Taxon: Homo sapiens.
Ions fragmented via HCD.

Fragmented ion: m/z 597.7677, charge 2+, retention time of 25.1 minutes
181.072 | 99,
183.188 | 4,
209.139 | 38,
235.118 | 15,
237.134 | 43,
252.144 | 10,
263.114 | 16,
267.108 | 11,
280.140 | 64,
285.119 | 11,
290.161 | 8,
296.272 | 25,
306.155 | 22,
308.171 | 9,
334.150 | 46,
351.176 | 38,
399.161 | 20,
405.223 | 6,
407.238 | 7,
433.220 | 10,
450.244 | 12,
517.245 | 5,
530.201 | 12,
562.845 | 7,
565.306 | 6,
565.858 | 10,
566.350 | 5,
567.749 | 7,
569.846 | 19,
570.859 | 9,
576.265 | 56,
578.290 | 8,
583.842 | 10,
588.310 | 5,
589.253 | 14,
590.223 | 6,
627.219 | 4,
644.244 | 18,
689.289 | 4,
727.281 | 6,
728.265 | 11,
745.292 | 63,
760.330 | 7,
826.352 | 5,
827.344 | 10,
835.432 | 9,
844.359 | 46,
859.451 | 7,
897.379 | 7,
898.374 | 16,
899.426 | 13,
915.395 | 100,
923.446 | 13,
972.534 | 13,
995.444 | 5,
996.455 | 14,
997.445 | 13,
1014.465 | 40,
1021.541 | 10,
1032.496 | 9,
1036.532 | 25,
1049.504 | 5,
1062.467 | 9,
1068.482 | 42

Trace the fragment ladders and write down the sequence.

The precursor m/z of 597.7677 at charge 2+ translates to a neutral mass of 1193.521 Da.

y fragments, read from the C-terminus, starting with one water and one proton (19.018):
y2 285.119: +266.101 = a gap consistent with E + H
y3 399.161: +114.042 = N
y4 530.201: +131.040 = M
y5 644.244: +114.043 = N
y6 745.292: +101.048 = T
y7 844.359: +99.067 = V
y8 915.395: +71.036 = A
y9 1014.465: +99.070 = V
What remains between the final y ion and the whole peptide (MH+)? 180.06 = H with the terminal +43.01

b fragments, read from the N-terminus, starting with one proton (1.007):
b1 181.072: +180.065 = H with the terminal +43.01
b2 280.140: +99.068 = V
b3 351.176: +71.036 = A
b4 450.244: +99.068 = V

From these steps alone: [Carbamyl]-HVAVTNMN<266.101>.

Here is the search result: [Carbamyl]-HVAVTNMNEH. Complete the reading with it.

The gap of 266.101 is EH, calculated 266.102.
The peptide's calculated mass is 1193.525 Da.

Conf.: almost certain
Fragment annotation:
285.119 y2
399.161 y3
530.201 y4
644.244 y5
745.292 y6
844.359 y7
915.395 y8
1014.465 y9
181.072 b1
280.140 b2
351.176 b3
450.244 b4
267.108 y2-H2O
627.219 y5-NH3
727.281 y6-H2O
728.265 y6-NH3
826.352 y7-H2O
897.379 y8-H2O
898.374 y8-NH3
996.455 y9-H2O
997.445 y9-NH3
252.144 a2
589.253 precursor-NH3++